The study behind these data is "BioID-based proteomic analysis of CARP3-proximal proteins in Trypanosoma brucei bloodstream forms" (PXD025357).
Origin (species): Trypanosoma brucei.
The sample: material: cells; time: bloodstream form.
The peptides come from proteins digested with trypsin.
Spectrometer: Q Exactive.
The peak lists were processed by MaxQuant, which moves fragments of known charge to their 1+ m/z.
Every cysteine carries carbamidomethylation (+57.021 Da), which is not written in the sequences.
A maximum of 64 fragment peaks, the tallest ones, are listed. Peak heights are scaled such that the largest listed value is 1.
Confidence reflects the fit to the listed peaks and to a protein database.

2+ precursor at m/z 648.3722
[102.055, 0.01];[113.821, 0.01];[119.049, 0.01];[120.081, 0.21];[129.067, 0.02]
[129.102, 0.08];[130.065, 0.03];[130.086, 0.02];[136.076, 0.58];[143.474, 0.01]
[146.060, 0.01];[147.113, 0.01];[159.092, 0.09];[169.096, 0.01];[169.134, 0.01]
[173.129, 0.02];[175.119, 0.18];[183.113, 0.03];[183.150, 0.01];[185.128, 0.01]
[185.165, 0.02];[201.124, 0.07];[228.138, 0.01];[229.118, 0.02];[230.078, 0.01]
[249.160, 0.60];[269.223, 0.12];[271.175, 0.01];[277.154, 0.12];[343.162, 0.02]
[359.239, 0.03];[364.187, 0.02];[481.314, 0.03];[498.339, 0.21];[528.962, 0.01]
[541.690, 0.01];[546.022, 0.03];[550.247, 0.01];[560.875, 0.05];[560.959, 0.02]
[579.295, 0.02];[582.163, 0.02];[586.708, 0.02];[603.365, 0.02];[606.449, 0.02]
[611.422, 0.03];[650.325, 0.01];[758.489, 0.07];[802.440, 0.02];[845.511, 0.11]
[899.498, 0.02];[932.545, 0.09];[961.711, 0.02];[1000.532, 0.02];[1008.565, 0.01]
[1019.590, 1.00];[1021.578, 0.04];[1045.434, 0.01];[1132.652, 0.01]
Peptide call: YISSSFLPILR 99%
Molecular formula: C62H98N14O16; Cleavages seen: 8 of 10; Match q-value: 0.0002; Taxon: Trypanosoma brucei; Order taken from the database: P8-L10
Fragment ions: imm. F 120.08 | imm. Y 136.08 | IS-CO internal 173.13 | y1 175.12 | IS-H2O internal 183.11 | IS internal 201.12 | a2 249.16 | y2-NH3 271.18 | b2 277.15 | b3 364.19 | y4-NH3 481.31 | y4 498.34 | y5 611.42 | y6 758.49 | y7 845.51 | y8 932.55 | y9 1019.59 | y10 1132.65